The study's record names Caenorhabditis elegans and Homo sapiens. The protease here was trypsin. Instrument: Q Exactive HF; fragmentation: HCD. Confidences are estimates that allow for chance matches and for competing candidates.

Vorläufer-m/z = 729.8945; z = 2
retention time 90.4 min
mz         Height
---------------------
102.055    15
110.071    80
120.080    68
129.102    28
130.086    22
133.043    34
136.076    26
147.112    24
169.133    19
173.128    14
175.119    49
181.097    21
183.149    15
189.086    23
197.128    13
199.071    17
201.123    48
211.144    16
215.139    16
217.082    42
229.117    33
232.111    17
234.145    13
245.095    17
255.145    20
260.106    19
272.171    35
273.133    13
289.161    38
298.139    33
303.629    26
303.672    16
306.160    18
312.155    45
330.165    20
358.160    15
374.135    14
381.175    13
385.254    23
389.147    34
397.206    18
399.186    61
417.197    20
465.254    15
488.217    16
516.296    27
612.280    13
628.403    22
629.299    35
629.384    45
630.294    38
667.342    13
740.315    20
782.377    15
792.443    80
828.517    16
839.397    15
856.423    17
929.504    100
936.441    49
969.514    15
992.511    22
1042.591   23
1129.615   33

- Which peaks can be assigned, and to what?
  175.119,y1+ +R
272.171,y2+ +P
385.254,y3+ +L
516.296,y4+ +M
629.384,y5+ +L
792.443,y6+ +Y
929.504,y7+ +H
465.254,y7++
1042.591,y8+ +I
1129.615,y9+ +S
217.082,b2+ +DT
330.165,b3+ +L
417.197,b4+ +S
667.342,b6+ +IH
255.145,y2-NH3+
199.071,b2-H2O+
312.155,b3-H2O+
399.186,b4-H2O+
189.086,a2+
173.128,LS-CO internal
183.149,LP-CO internal
197.128,TL-H2O internal
201.123,LS internal
211.144,LP internal
215.139,TL internal
110.071,H immonium
136.076,Y immonium

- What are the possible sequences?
  DTLSIHYLMLPR
Confidence: very high
Lower-ranked matches: none close

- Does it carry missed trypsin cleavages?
  The peptide contains none.

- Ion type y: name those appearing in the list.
  y1, y2, y3, y4, y5, y6, y7, y8 and y9.

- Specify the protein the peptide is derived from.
  Isoleucine--tRNA ligase, cytoplasmic (IARS1, P41252, Homo sapiens), residues 797 to 808.

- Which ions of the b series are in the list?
  b2, b3, b4 and b6.